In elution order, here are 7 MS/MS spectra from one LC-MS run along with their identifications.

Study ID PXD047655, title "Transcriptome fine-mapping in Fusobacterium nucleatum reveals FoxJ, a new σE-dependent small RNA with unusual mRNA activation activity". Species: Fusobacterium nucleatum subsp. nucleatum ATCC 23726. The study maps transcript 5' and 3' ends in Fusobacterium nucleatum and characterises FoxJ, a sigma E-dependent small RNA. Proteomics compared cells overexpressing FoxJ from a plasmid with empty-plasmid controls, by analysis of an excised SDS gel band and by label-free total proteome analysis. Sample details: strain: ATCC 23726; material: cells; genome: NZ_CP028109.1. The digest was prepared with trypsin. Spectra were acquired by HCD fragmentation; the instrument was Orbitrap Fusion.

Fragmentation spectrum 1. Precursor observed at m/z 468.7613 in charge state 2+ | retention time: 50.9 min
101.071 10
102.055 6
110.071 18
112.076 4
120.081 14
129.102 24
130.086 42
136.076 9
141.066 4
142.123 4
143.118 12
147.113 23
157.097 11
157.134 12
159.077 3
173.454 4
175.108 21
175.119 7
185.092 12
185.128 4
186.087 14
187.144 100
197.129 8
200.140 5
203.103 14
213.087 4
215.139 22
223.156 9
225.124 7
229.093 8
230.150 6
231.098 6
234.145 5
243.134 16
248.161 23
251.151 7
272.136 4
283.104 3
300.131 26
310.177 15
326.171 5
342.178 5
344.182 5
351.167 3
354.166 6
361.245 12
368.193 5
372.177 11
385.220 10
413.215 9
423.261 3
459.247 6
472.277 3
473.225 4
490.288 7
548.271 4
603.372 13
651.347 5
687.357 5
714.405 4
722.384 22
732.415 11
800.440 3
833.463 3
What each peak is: 147.113 y1 | 310.177 y2 | 423.261 y3 | 651.347 y5 | 722.384 y6 | 215.139 b2 | 129.102 y1-18 | 130.086 y1-17 | 197.129 b2-18 | 187.144 a2 | 300.131 int(ANN) | 342.178 int(NNI) | 413.215 int(LANN) | 136.076 imm Y
Best match: TLANNIYK - high
Chemical formula: C42H69N11O13 | Calculated mass: 935.5076 Da | Bond coverage: 5 of 7 | Organism: Fusobacterium nucleatum | Measured neutral mass: 935.508 Da
Probable co-eluting peptide: TTELEITK/2 at m/z 467.76, with 203.103 b2 | 248.161 y2 | 361.245 y3 | 490.288 y4 | 603.372 y5 | 687.357 b6 | 732.415 y6 | 833.463 y7

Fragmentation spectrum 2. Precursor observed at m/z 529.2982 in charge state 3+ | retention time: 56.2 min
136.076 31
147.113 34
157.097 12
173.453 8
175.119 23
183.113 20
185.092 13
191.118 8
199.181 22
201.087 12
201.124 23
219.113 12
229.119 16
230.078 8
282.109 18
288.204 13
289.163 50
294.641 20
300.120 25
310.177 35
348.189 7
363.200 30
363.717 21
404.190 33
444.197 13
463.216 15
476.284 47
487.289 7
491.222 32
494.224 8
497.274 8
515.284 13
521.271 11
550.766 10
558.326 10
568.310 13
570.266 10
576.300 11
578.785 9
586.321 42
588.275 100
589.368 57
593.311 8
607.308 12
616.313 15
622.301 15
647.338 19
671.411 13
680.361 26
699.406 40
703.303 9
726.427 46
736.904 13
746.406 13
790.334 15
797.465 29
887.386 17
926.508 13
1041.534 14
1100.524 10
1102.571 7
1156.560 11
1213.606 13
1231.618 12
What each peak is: 147.113 y1 | 1102.571 y9 | 1231.618 y10 | 616.313 y10^2 | 680.361 y11^2 | 736.904 y12^2 | 1213.606 b10 | 607.308 b10^2 | 199.181 a2
Best match: ILKEDEERAELLK - fairly high
Chemical formula: C69H120N18O24 | Calculated mass: 1584.8723 Da | Bond coverage: 6 of 12 | Organism: Fusobacterium nucleatum | Measured neutral mass: 1584.873 Da
Probable co-eluting peptide: LDNSDDEAHLITSR/3 at m/z 529.25, with 175.119 y1 | 229.119 b2 | 363.200 y3 | 476.284 y4 | 589.368 y5 | 726.427 y6 | 797.465 y7 | 926.508 y8 | 1041.534 y9 | 1156.560 y10

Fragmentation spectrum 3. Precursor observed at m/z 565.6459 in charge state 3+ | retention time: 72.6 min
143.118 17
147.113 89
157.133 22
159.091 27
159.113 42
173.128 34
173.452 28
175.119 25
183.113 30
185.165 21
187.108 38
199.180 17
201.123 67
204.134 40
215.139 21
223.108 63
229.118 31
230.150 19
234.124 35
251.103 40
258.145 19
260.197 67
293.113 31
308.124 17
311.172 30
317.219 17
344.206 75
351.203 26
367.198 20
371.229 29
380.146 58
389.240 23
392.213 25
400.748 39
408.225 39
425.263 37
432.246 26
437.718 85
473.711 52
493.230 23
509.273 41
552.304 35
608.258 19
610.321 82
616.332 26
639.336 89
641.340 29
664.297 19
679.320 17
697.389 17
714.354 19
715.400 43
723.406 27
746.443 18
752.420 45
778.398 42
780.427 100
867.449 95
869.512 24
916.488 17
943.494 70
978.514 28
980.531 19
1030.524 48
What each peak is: 147.113 y1 | 260.197 y2 | 389.240 y3 | 552.304 y4 | 639.336 y5 | 752.420 y6 | 867.449 y7 | 980.531 y8 | 230.150 b2 | 616.332 b5 | 715.400 b6 | 371.229 y3-18 | 697.389 b6-18 | 380.146 int(SYE) | 493.230 int(LSYE)
Best match: TKKEEVLDLSYEIK - high
Chemical formula: C76H127N17O26 | Calculated mass: 1693.9138 Da | Bond coverage: 10 of 13 | Organism: Fusobacterium nucleatum | Measured neutral mass: 1693.916 Da

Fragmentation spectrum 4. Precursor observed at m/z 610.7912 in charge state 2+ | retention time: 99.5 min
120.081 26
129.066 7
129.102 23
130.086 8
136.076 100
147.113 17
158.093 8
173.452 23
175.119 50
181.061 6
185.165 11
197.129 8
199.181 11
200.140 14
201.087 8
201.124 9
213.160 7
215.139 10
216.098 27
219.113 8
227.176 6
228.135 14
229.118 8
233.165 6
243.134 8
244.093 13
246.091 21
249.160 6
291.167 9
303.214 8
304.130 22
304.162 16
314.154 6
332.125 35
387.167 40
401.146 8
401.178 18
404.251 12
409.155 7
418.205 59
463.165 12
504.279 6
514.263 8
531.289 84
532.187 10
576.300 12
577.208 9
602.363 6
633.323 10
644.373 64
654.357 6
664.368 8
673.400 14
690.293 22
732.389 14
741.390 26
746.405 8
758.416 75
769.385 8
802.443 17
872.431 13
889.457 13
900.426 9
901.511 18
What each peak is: 175.119 y1 | 304.162 y2 | 418.205 y3 | 531.289 y4 | 644.373 y5 | 758.416 y6 | 889.457 y7 | 332.125 b3 | 463.165 b4 | 577.208 b5 | 690.293 b6 | 158.093 y1-17 | 401.178 y3-17 | 514.263 y4-17 | 741.390 y6-17 | 872.431 y7-17 | 304.130 a3 | 199.181 int(LL-28) | 200.140 int(NL-28) | 216.098 int(NE-28) | 227.176 int(LL) | 228.135 int(NL) | 244.093 int(NE) | 246.091 int(MN) | 409.155 int(YMN) | 136.076 imm Y
Best match: (-17.03)-QGYMNLLNER - high
Chemical formula: C52H81N15O17S | Calculated mass: 1219.5656 Da | Bond coverage: 7 of 9 | Organism: Fusobacterium nucleatum | Measured neutral mass: 1219.568 Da

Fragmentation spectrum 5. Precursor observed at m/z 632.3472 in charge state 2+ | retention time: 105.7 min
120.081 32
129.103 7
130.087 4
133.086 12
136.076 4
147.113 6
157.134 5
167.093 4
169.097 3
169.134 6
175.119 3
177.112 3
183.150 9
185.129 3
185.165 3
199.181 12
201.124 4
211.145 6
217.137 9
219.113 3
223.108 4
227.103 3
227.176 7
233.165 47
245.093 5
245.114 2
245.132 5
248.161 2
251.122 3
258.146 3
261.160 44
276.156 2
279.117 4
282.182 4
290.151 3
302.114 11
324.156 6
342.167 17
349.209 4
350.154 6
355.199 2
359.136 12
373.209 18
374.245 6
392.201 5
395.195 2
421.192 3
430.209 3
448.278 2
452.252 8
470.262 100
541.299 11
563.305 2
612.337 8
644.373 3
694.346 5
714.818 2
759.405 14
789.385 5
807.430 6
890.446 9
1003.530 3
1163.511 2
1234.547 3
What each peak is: 147.113 y1 | 276.156 y2 | 373.209 y3 | 470.262 y4 | 541.299 y5 | 612.337 y6 | 759.405 y7 | 890.446 y8 | 1003.530 y9 | 261.160 b2 | 374.245 b3 | 129.103 y1-18 | 130.087 y1-17 | 258.146 y2-18 | 355.199 y3-18 | 452.252 y4-18 | 233.165 a2 | 169.097 int(AP) | 217.137 int(IM-28) | 219.113 int(FA) | 227.103 int(PE) | 245.132 int(IM) | 251.122 int(MF-28) | 279.117 int(MF) | 290.151 int(FAA) | 324.156 int(PPE) | 350.154 int(MFA) | 392.201 int(FIM) | 395.195 int(APPE) | 421.192 int(MFAA) | 120.081 imm F
Best match: LFIMFAAPPEK - high
Chemical formula: C62H94N12O14S | Calculated mass: 1262.6733 Da | Bond coverage: 9 of 10 | Organism: Fusobacterium nucleatum | Measured neutral mass: 1262.680 Da

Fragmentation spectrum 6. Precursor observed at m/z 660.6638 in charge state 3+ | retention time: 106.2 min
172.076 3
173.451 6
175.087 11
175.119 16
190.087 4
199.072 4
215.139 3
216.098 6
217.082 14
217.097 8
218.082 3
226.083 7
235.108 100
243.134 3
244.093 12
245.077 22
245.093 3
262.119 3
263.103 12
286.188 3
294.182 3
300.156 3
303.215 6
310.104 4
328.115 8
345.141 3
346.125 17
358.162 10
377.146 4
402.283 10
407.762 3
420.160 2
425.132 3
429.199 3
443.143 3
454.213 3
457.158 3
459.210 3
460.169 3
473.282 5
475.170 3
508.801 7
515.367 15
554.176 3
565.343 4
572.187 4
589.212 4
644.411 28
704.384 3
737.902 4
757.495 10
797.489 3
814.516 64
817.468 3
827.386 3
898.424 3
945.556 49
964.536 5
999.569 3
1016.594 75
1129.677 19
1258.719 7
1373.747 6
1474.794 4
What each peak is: 175.119 y1 | 303.215 y2 | 402.283 y3 | 515.367 y4 | 644.411 y5 | 757.495 y6 | 814.516 y7 | 407.762 y7^2 | 945.556 y8 | 473.282 y8^2 | 1016.594 y9 | 508.801 y9^2 | 1129.677 y10 | 565.343 y10^2 | 1258.719 y11 | 1373.747 y12 | 1474.794 y13 | 737.902 y13^2 | 263.103 b2 | 377.146 b3 | 286.188 y2-17 | 797.489 y7-17 | 999.569 y9-17 | 245.093 b2-18 | 235.108 a2 | 199.072 int(TD-18) | 215.139 int(EI-28) | 216.098 int(NE-28) | 217.082 int(TD) | 226.083 int(NE-18) | 243.134 int(EI) | 244.093 int(NE) | 245.077 int(DE) | 262.119 int(FN) | 300.156 int(GIE) | 328.115 int(ETD-18) | 345.141 int(NET) | 346.125 int(ETD) | 358.162 int(DEI) | 429.199 int(DEIA) | 459.210 int(TDEI) | 460.169 int(NETD) | 475.170 int(ETDE)
Best match: DFNETDEIAMGIEIVKR - high
Chemical formula: C85H138N22O30S | Calculated mass: 1978.9670 Da | Bond coverage: 15 of 16 | Organism: Fusobacterium nucleatum | Measured neutral mass: 1978.970 Da

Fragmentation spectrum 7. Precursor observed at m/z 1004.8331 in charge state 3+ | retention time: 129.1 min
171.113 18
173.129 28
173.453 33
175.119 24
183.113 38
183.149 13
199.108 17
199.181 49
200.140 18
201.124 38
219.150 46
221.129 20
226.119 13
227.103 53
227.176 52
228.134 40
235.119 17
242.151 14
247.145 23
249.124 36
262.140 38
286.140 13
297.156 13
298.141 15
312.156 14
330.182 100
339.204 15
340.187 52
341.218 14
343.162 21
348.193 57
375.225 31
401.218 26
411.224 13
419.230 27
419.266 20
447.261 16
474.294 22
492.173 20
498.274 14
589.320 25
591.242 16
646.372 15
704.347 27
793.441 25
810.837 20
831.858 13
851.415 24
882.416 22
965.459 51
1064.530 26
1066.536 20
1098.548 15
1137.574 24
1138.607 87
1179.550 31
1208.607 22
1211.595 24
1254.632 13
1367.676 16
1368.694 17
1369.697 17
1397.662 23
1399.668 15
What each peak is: 262.140 y2 | 375.225 y3 | 474.294 y4 | 589.320 y5 | 704.347 y6 | 851.415 y7 | 965.459 y8 | 1064.530 y9 | 1211.595 y10 | 1397.662 y12 | 201.124 b2 | 348.193 b3 | 447.261 b4 | 183.113 b2-18 | 330.182 b3-18 | 1367.676 b24-17^2 | 173.129 a2 | 419.266 a4 | 298.141 int(APE) | 340.187 int(PEI) | 411.224 int(APEI) | 419.230 int(TFVA) | 492.173 int(NFDD)
Best match: VTFVAPEIWKDESLGEFVNFDDVIDK - high
Chemical formula: C140H206N30O44 | Calculated mass: 3011.4804 Da | Bond coverage: 13 of 25 | Organism: Fusobacterium nucleatum | Measured neutral mass: 3011.477 Da